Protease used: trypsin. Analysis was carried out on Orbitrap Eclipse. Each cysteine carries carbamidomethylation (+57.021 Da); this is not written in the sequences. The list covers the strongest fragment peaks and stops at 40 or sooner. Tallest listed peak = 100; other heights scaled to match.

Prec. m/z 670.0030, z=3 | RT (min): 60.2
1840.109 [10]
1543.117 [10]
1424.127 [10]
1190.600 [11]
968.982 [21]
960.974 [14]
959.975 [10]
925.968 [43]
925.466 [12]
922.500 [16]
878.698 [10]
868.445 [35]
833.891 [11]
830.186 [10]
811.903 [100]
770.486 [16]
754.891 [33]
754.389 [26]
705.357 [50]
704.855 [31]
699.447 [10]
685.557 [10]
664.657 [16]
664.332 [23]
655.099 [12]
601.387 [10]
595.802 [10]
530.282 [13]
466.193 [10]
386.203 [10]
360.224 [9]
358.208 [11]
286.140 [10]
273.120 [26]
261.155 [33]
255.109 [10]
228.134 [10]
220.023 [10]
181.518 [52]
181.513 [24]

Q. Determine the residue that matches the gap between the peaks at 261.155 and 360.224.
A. Gap of 99.069 observed, consistent with residue mass 99.068 for valine (V).

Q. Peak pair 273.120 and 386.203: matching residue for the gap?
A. The difference is 113.083, which corresponds to leucine or isoleucine (L/I), residue mass 113.084.

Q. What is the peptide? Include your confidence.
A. ASNLDVAFMHLTNYAVNK
Chance of being right: 0.99

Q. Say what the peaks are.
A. 261.155 y2 +NK, 360.224 y3 +V, 922.500 y8, 530.282 y9(2+) +H, 1190.600 y10 +M, 595.802 y10(2+), 704.855 y12(2+) +AF, 754.389 y13(2+) +V, 811.903 y14(2+) +D, 868.445 y15(2+) +L, 925.466 y16(2+) +N, 968.982 y17(2+) +S, 273.120 b3 +ASN, 386.203 b4 +L, 959.975 y17-18(2+), 255.109 b3-18, 358.208 a4, 664.332 parent-17(3+), 228.134 internal NL, 286.140 internal DVA, 705.357 y12(2+) 13C, 754.891 y13(2+) 13C

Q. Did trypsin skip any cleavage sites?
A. Zero.

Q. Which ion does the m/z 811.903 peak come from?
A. The peak at m/z 811.903 is the ion y14(2+), which here means the last 14 residues (DVAFMHLTNYAVNK), charge 2+.

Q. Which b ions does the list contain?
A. b3 and b4.

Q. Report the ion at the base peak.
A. m/z 811.903 corresponds to y14(2+), i.e. the last 14 residues (DVAFMHLTNYAVNK), charge 2+.